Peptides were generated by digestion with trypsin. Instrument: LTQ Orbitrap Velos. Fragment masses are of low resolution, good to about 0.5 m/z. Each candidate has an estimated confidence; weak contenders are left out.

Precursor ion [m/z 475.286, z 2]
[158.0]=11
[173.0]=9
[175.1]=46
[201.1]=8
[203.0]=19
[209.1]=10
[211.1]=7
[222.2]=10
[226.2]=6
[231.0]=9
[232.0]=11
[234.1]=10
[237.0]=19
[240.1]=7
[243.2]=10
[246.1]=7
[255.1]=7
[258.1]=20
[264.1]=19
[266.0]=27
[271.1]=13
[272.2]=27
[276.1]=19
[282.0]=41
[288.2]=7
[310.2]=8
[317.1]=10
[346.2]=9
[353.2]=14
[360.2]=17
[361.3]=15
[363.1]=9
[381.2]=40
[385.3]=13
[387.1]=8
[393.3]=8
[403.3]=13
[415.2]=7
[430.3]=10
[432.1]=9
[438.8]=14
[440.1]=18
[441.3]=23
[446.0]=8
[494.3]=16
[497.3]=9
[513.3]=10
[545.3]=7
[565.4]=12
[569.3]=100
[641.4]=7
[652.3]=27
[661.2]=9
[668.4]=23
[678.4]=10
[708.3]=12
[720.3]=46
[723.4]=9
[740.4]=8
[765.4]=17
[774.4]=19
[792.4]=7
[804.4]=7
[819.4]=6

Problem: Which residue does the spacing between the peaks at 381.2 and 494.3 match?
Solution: The gap is 113.1, which matches leucine or isoleucine (L/I), residue mass 113.1.

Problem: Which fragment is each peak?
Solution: 175.1 (y1); 255.1 (y2-NH3); 264.1 (b3-H2O); 272.2 (y2); 282.0 (b3); 363.1 (b4-H2O); 381.2 (b4); 385.3 (y3); 403.3 (y7 2+); 494.3 (b5); 565.4 (b6); 569.3 (y5); 668.4 (y6); 678.4 (b7)

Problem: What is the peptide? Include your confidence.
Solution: SGHVIAIPR
Chance of being right: 0.99
Alternatives: none in contention

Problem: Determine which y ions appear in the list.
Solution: y1, y2, y3, y5, y6 and y7.

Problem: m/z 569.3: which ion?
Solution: Assignment for m/z 569.3: y5, i.e. the last 5 residues (IAIPR), charge 1+.

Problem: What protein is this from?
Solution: Aldehyde reductase, putative (CGC20_2705, A0A504WXC3), residues 236 to 244 (other genes whose proteins hold it: 1).

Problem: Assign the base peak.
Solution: The signal at m/z 569.3 is annotated y5: the last 5 residues (IAIPR), charge 1+.